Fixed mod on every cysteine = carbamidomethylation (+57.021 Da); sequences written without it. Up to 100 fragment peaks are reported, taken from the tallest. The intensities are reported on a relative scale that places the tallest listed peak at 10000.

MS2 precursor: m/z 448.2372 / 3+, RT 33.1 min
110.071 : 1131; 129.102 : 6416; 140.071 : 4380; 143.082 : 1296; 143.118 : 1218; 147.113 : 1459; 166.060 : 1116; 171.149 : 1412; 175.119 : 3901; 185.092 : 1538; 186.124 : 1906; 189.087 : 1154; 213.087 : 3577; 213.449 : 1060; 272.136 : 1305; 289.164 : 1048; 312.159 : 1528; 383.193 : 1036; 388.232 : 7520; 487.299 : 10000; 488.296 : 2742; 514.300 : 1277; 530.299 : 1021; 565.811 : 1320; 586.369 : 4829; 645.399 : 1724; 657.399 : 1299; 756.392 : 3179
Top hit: [-17.0265]-QTADDAIKDRVK [good]
Formula: C56H95N17O21
Theoretical neutral mass: 1341.6888 Da
Precursor mass error: +0.7 ppm
Explained intensity: 24%
Backbone bonds with an ion: 4 of 11
From protein: Polyribonucleotide nucleotidyltransferase (pnp, A0AAJ5SH08)
Location: 303-314
Measured neutral mass: 1341.690 Da
What each peak is:
| m/z | ion |
|---|---|
| 129.102 | y1-H2O |
| 147.113 | y1 |
| 185.092 | a2 |
| 213.087 | b2 |
| 530.299 | y9++ |
| 565.811 | y10++ |
| 645.399 | y5 |
Another precursor seems to contribute: STGKPDVAVVVNR, 3+, precursor 447.92. Ions: y1 175.119, b2 189.087, y2 289.164, y3 388.232, y4 487.299, y5 586.369, y6 657.399, b8 756.392

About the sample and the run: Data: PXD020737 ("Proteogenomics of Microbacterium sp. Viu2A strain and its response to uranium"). Source organism: Microbacterium sp. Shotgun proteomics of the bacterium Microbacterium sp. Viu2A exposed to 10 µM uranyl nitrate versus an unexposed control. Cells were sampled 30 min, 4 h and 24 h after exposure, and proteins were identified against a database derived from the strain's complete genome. Sample details: strain: Viu2A. Proteins were subjected to digestion with trypsin. Instrument = Q Exactive HF.